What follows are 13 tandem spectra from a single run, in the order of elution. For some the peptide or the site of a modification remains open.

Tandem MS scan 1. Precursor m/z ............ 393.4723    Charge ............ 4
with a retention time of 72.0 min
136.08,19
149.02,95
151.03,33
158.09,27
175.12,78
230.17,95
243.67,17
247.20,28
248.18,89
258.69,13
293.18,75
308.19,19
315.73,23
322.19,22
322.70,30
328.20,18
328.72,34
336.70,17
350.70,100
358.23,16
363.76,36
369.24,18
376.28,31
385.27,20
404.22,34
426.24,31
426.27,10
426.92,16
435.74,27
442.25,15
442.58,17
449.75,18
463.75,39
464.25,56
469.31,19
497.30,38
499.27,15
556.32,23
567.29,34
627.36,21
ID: [TMT6plex]-RGAEGPEAERLR isolated at M+1 [fair]
Neutral mass: 1569.860 Da (M+1 peak)
Explained peaks: 350.70 b5++, 230.17 whole tag, 175.12 y1, 464.25 y8++, 463.75 b7++, 497.30 b3-NH3, 322.70 y5++, 158.09 y1-NH3, 435.74 y7++, 556.32 y4-NH3, 322.19 b4++, 627.36 y5-NH3, 499.27 b8++

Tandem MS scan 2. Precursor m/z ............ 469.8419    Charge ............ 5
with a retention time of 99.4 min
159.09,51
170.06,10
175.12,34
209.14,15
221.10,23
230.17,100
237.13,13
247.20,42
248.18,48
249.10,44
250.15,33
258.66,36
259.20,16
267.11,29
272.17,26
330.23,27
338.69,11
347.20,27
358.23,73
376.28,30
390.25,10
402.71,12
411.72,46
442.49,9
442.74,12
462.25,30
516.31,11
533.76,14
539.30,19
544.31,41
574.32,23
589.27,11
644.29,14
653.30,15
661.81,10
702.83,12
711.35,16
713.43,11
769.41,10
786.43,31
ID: [TMT6plex]-QWLEHVQQEDEHQRPR isolated at M+1 [firm]
Elemental formula: C98[13C]4H155N32[15N]O31
Explained intensity: 70%
Cleavages seen: 10 of 15
Neutral mass: 2344.173 Da (M+1 peak)
Explained peaks: 230.17 whole tag, 358.23 b1, 159.09 imm W, 411.72 y6++, 249.10 internal EH-H2O, 544.31 b2, 175.12 y1, 786.43 b4, 462.25 b5++, 267.11 internal EH, 330.23 a1, 347.20 y5++, 272.17 y2, 539.30 y4-NH3, 711.35 y11++, 209.14 internal HV-CO, 653.30 y10-NH3++, 533.76 y8++, 237.13 internal HV, 702.83 y11-NH3++, 402.71 y6-H2O++, 516.31 a2, 338.69 y5-NH3++, 589.27 y9-NH3++, 769.41 b4-NH3, 661.81 y10++

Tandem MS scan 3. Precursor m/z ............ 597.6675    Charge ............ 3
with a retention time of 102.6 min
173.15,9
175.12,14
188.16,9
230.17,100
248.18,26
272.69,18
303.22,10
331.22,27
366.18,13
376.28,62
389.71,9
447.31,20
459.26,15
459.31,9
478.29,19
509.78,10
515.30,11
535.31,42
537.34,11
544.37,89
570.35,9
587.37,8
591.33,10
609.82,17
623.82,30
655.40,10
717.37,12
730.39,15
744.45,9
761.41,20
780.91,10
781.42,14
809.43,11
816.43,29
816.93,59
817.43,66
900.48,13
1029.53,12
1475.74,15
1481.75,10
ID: [TMT6plex]-TFGPEREAEPAK[TMT6plex] isolated at M+1 [firm]
Elemental formula: C74[13C]8H130N18[15N]2O24
Explained intensity: 59%
Cleavages seen: 9 of 11
Neutral mass: 1789.981 Da (M+1 peak)
Explained peaks: 230.17 whole tag, 544.37 y3, 376.28 y1, 535.31 b3, 623.82 b9++, 331.22 b1, 761.41 b5, 447.31 y2, 478.29 b2, 272.69 y3++, 730.39 y11++, 459.26 b6++, 900.48 b6-NH3, 1029.53 b7-NH3, 515.30 y7++, 303.22 a1, 655.40 y4-H2O, 591.33 prec-H2O+++, 744.45 y5

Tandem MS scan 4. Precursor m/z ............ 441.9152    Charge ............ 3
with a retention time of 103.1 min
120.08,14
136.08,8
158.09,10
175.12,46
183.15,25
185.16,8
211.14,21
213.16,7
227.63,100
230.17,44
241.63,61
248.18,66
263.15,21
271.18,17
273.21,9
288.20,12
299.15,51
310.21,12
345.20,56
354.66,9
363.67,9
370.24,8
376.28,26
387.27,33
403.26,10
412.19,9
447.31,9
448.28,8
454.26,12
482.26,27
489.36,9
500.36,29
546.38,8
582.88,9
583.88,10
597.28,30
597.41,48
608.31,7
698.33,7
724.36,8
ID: [TMT6plex]-DHDEPIVLR isolated at M+1 [firm]
Elemental formula: C55[13C]4H96N15[15N]O18
Explained intensity: 64%
Cleavages seen: 8 of 8
Neutral mass: 1322.724 Da (M+1 peak)
Explained peaks: 241.63 b2++, 345.20 b1, 299.15 b3++, 597.41 y5, 175.12 y1, 230.17 whole tag, 387.27 y3, 597.28 b3, 500.36 y4, 482.26 b2, 183.15 internal PI-CO, 211.14 internal PI, 271.18 y2-NH3, 454.26 a2, 288.20 y2, 310.21 internal PIV, 158.09 y1-NH3, 354.66 b4-H2O++, 412.19 b5++, 363.67 b4++, 370.24 y3-NH3, 185.16 internal IV-CO, 213.16 internal IV

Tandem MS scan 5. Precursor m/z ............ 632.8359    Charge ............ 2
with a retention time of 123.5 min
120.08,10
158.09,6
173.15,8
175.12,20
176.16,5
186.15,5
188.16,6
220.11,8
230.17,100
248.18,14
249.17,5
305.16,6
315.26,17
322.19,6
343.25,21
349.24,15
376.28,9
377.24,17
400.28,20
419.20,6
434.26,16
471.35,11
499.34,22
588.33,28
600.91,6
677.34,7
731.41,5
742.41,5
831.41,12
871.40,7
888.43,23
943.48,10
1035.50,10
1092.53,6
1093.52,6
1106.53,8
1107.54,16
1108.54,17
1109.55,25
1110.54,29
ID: [TMT6plex]-FGPGPGSNFR [firm]
Elemental formula: C55[13C]4H86N15[15N]O15
Explained intensity: 51%
Cleavages seen: 6 of 9
Neutral mass: 1263.657 Da
Explained peaks: 230.17 whole tag, 588.33 b4, 888.43 y9, 175.12 y1, 377.24 b1, 434.26 b2, 349.24 a1, 831.41 y8, 943.48 b8, 120.08 imm F, 677.34 y6, 871.40 y9-NH3, 322.19 y2, 158.09 y1-NH3, 305.16 y2-NH3, 419.20 y3-NH3, 742.41 b6

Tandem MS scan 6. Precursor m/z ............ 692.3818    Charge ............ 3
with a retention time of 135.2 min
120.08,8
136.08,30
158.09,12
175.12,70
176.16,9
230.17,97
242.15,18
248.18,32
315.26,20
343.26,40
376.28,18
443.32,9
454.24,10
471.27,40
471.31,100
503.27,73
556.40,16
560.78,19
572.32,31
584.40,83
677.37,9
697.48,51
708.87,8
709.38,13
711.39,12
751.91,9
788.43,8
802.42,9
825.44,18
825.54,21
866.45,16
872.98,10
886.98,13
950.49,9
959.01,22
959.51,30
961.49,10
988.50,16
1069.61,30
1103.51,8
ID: [TMT6plex]-LQLLQEDYNRTPAQR isolated at M+1 [firm]
Elemental formula: C87[13C]4H149N26[15N]O28
Explained intensity: 79%
Cleavages seen: 10 of 14
Neutral mass: 2074.124 Da (M+1 peak)
Explained peaks: 471.31 b2, 230.17 whole tag, 584.40 b3, 503.27 y8++, 175.12 y1, 697.48 b4, 343.26 b1, 471.27 y4, 572.32 y5, 136.08 imm Y, 1069.61 b7, 825.54 b5, 315.26 a1, 560.78 y9++, 825.44 y7-NH3, 242.15 internal QL, 988.50 y8-NH3, 556.40 a3, 866.45 y14++, 158.09 y1-NH3, 711.39 y6-NH3, 454.24 y4-NH3, 751.91 b10++, 443.32 a2

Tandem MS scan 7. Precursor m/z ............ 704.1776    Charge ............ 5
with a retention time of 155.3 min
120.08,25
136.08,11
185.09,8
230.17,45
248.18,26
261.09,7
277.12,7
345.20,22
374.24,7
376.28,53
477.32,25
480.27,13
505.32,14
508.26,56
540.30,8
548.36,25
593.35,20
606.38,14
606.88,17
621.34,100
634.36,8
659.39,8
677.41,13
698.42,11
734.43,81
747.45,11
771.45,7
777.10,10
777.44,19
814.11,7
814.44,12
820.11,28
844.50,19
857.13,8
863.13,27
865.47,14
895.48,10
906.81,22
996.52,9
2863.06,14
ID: [TMT6plex]-DYLLMEEEFIRNQEQM[Oxidation]K[TMT6plex]PLEEK[TMT6plex] isolated at M+1 [good]
Elemental formula: C147[13C]12H254N33[15N]3O48S2
Explained intensity: 60%
Cleavages seen: 10 of 21
Neutral mass: 3515.852 Da (M+1 peak)
Explained peaks: 621.34 b3, 734.43 b4, 508.26 b2, 376.28 y1, 230.17 whole tag, 120.08 imm F, 345.20 b1, 593.35 a3, 844.50 y5, 505.32 y2, 865.47 b5, 480.27 a2, 747.45 y4, 136.08 imm Y, 634.36 y3, 261.09 internal ME, 277.12 internal EF

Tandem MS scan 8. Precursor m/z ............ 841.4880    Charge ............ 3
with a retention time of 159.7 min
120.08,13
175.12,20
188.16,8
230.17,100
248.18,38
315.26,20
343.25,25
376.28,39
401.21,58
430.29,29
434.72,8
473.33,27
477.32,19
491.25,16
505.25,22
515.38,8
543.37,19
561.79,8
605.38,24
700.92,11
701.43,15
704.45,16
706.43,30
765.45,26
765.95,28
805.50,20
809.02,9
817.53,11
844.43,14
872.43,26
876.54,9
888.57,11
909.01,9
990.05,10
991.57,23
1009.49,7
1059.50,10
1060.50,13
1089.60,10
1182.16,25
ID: [TMT6plex]-LSLYVADENRELALVQTK[TMT6plex] isolated at M+2 [firm]
Elemental formula: C107[13C]8H192N26[15N]2O34
Explained intensity: 60%
Cleavages seen: 14 of 17
Neutral mass: 2521.442 Da (M+2 peak)
Explained peaks: 230.17 whole tag, 376.28 y1, 706.43 b4, 430.29 b2, 765.95 y11++ isotope, 765.45 y11++, 343.25 b1, 605.38 y3, 991.57 b7, 805.50 b5, 315.26 a1, 477.32 y2, 543.37 b3, 704.45 y4, 701.43 y10++ isotope, 888.57 y6, 817.53 y5, 700.92 y10++, 1089.60 y17++, 909.01 b14++, 876.54 b6, 515.38 a3

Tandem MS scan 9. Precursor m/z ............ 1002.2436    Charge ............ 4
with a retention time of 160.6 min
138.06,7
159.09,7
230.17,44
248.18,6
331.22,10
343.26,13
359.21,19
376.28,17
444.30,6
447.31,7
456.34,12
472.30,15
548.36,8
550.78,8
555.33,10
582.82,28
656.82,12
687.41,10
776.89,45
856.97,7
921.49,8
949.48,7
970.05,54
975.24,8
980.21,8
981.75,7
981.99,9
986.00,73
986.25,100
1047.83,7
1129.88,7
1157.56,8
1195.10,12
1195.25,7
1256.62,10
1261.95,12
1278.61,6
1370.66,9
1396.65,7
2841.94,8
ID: [TMT6plex]-ELM[Oxidation]WLNEK[TMT6plex]EEEEVGFDWSDRNTNMTAK[TMT6plex] isolated at M+1 [tentative]; [TMT6plex]-ELM[Oxidation]WLN[Deamidated]EK[TMT6plex]EEEEVGFDWSDRNTNMTAK[TMT6plex] [speculative]
The 1 Da shift has two readings: isotope or deamidation.
Neutral mass: 4004.945 Da (M+1 peak)
Explained peaks (best match): 986.25 prec-CH4SO++++ isotope, 986.00 prec-CH4SO++++, 776.89 y11++, 230.17 whole tag, 582.82 y8++, 359.21 b1, 376.28 y1, 472.30 b2, 331.22 a1, 555.33 b3-CH4SO, 548.36 y3, 447.31 y2, 159.09 imm W, 444.30 a2

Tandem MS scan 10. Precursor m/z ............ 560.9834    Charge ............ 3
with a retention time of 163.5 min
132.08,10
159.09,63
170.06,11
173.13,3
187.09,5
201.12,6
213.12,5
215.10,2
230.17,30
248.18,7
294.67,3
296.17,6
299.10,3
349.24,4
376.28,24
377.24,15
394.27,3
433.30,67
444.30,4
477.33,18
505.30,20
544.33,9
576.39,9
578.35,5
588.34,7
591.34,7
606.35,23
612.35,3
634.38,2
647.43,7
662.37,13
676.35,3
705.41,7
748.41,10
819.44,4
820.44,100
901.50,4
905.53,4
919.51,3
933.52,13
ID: [TMT6plex]-FQTVDLWEGK[TMT6plex] [firm]
Elemental formula: C73[13C]8H123N15[15N]2O21
Explained intensity: 76%
Cleavages seen: 8 of 9
Neutral mass: 1679.928 Da
Explained peaks: 820.44 b5, 433.30 y2, 159.09 imm W, 230.17 whole tag, 376.28 y1, 606.35 b3, 505.30 b2, 377.24 b1, 933.52 b6, 748.41 y4, 544.33 y3-H2O, 705.41 b4, 588.34 b3-H2O, 201.12 internal TV, 578.35 a3, 349.24 a1, 905.53 a6, 173.13 internal TV-CO, 215.10 internal VD

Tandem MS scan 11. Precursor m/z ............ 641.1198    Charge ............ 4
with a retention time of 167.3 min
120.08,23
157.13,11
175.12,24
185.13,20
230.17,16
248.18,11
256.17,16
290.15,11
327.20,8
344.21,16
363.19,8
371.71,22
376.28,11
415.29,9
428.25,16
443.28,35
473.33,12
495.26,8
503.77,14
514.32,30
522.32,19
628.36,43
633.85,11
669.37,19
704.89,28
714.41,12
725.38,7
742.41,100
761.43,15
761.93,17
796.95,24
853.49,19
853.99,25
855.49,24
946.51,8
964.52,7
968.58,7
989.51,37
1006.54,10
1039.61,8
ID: [TMT6plex]-NVANNILAIAAFLPAC[Carbamidomethyl]RPHLR isolated at M+1 [firm]
Elemental formula: C112[13C]4H191N34[15N]O28S
Explained intensity: 88%
Cleavages seen: 14 of 20
Neutral mass: 2560.450 Da (M+1 peak)
Explained peaks: 742.41 b5, 628.36 b4, 989.51 y8-NH3, 443.28 b2, 514.32 b3, 704.89 y12++, 853.99 y15++ isotope, 796.95 y14++, 175.12 y1, 855.49 b6, 120.08 imm F, 185.13 internal LA, 853.49 y15++, 669.37 y11++, 522.32 y4, 761.93 y13++ isotope, 230.17 whole tag, 256.17 internal AIA, 344.21 b1, 761.43 y13++, 503.77 y8++, 714.41 a5, 157.13 internal LA-CO, 633.85 y10++, 290.15 internal AAF, 1006.54 y8, 415.29 a2, 327.20 internal AIAA, 495.26 y8-NH3++, 1039.61 b8, 968.58 b7, 725.38 b5-NH3

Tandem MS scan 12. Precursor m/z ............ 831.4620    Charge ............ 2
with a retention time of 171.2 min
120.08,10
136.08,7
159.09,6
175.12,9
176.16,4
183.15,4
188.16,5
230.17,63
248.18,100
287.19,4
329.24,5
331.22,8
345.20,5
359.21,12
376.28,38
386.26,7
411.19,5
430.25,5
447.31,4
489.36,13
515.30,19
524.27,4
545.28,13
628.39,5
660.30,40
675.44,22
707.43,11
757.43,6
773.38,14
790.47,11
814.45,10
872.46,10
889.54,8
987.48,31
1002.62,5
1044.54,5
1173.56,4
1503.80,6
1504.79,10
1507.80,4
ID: [TMT6plex]-EADDIVN[Deamidated]WLK[TMT6plex] [firm]
Elemental formula: C70[13C]8H122N14[15N]2O23
Explained intensity: 55%
Cleavages seen: 9 of 9
Neutral mass: 1660.909 Da
Explained peaks: 230.17 whole tag, 660.30 b4, 376.28 y1, 987.48 b7, 675.44 y3, 773.38 b5, 545.28 b3, 489.36 y2, 359.21 b1, 790.47 y4, 872.46 b6, 331.22 a1, 889.54 y5, 159.09 imm W, 1002.62 y6, 430.25 b2, 1173.56 b8

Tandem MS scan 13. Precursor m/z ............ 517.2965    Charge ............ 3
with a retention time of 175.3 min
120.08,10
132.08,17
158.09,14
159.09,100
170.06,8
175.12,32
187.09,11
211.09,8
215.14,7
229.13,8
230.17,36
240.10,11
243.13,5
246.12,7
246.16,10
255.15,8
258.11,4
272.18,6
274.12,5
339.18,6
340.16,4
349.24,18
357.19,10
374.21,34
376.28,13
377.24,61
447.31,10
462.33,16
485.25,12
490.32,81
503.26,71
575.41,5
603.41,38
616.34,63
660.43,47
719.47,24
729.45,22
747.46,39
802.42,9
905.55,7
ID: [TMT6plex]-FLLGSWLEQAR isolated at M+1 [firm]
Elemental formula: C70[13C]4H114N17[15N]O18
Explained intensity: 89%
Cleavages seen: 10 of 10
Neutral mass: 1548.868 Da (M+1 peak)
Explained peaks: 159.09 imm W, 490.32 b2, 503.26 y4, 616.34 y5, 377.24 b1, 660.43 b4, 747.46 b5, 603.41 b3, 230.17 whole tag, 374.21 y3, 175.12 y1, 719.47 a5, 729.45 b5-H2O, 349.24 a1, 462.33 a2, 158.09 y1-NH3, 485.25 y4-H2O, 240.10 internal EQ-H2O, 120.08 imm F, 246.16 y2, 357.19 y3-NH3, 802.42 y6, 229.13 y2-NH3, 215.14 internal LE-CO, 246.12 internal SW-CO, 243.13 internal LE, 575.41 a3, 274.12 internal SW, 258.11 internal EQ

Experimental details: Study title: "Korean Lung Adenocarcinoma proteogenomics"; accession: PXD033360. Organism: Homo sapiens. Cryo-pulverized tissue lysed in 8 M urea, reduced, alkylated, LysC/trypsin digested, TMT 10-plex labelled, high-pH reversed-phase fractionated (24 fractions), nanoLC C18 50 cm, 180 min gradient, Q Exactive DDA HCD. Experimental condition: material: lung tissue; clinical group: never-smoker lung adenocarcinoma without EGFR or ALK alteration; extract: tryptic peptides, high-pH reversed-phase fraction, global proteome; fraction: 9. Peptides were generated by digestion with trypsin. Recorded with HCD fragmentation (instrument: Q Exactive).